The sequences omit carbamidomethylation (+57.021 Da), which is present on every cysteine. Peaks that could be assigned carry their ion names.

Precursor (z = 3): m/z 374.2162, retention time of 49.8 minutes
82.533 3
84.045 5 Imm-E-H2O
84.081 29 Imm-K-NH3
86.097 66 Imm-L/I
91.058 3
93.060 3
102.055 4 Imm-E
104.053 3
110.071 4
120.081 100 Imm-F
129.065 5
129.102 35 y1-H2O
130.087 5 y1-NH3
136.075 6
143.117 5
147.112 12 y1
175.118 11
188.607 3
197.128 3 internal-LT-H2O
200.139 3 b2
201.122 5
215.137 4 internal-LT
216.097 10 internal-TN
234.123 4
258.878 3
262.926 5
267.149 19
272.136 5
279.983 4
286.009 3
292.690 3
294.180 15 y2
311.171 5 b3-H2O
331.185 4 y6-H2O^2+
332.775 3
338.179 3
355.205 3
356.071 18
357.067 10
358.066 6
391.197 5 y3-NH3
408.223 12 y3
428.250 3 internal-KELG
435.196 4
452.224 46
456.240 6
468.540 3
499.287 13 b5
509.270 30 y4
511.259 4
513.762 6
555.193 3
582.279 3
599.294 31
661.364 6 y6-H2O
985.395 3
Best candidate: AKELGLTNFK
Match confidence: 99%
Runners-up: -
Matched intensity: 59%; Organism: Bacillus atrophaeus; Measured neutral mass: 1119.627 Da; Order not shown by the fragments: A1-K2, E3-G5

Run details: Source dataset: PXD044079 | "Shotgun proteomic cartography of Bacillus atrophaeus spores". The sample was obtained from Bacillus atrophaeus ATCC 9372. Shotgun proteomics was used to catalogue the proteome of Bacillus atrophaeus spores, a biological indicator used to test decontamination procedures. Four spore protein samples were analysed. Sample conditions: strain: ATCC 9372; material: spores; extract: SDS-PAGE single band, trypsin digest. The protein sample was treated with trypsin for digestion. MS instrument: Q Exactive HF.